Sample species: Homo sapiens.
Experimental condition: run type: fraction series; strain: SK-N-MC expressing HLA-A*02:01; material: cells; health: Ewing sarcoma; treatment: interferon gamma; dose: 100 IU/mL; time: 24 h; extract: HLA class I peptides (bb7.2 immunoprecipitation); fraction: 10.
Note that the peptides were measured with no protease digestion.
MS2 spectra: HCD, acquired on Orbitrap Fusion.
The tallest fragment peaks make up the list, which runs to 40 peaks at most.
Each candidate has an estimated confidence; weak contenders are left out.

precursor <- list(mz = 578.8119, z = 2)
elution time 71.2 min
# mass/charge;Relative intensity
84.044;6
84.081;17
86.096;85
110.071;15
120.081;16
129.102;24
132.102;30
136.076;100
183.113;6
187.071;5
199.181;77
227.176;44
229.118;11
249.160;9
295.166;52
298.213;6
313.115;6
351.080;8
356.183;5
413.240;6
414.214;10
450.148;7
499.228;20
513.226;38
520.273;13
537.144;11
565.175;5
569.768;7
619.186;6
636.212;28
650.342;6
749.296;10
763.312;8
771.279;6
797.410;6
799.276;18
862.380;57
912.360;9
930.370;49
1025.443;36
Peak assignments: 414.21 = b3 | 650.34 = b5 | 797.41 = b6 | 520.27 = b8 2+ | 229.12 = y2-H2O | 249.16 = a2 | 84.04 = Imm-E-H2O | 86.10 = Imm-L/I | 110.07 = Imm-H | 120.08 = Imm-F | 136.08 = Imm-Y
Peptide call: YIHVHFLEV
Estimated confidence: 0.95
Modifications: none; Chemical formula: C57H81N13O13; Backbone bonds with an ion: 4 of 8; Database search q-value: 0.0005; Protein: Actin-binding protein IPP (IPP, Q9Y573); Species: Homo sapiens; Precursor neutral mass: 1155.609 Da; Order taken from the database: Y1-H3, V4-H5, L7-E8